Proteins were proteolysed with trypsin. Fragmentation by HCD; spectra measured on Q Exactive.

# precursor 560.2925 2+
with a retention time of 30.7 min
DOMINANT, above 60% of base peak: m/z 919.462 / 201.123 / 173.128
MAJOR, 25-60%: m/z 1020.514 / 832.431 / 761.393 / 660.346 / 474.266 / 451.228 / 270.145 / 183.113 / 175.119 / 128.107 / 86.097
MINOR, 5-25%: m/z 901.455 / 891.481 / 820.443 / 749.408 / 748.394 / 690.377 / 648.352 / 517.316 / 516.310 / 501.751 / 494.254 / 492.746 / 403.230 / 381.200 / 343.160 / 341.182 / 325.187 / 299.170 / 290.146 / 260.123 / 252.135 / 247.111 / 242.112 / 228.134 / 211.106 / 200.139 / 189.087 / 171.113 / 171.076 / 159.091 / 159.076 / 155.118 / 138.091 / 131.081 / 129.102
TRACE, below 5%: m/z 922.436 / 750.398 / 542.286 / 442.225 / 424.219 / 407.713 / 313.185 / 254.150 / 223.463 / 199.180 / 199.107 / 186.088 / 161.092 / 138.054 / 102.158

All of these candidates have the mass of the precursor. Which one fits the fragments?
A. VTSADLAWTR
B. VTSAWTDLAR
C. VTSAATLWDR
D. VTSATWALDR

D
The counts of b and y ions that match are 7 for A, 8 for B, 8 for C and 11 for D.

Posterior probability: 0.99
Assignments: 175.12 y1; 290.15 y2; 403.23 y3; 474.27 y4; 660.35 y5; 761.39 y6; 381.20 y6²⁺; 832.43 y7; 919.46 y8; 1020.51 y9; 201.12 b2; 407.71 y7-H2O²⁺; 901.46 y8-H2O; 451.23 y8-H2O²⁺; 501.75 y9-H2O²⁺; 183.11 b2-H2O; 270.15 b3-H2O; 341.18 b4-H2O; 442.23 b5-H2O; 173.13 a2; 131.08 int SA-CO; 159.08 int SA; 161.09 int TS-CO; 171.08 int TS-H2O; 189.09 int TS; 242.11 int TSA-H2O; 260.12 int TSA; 86.10 L/I immonium; 159.09 W immonium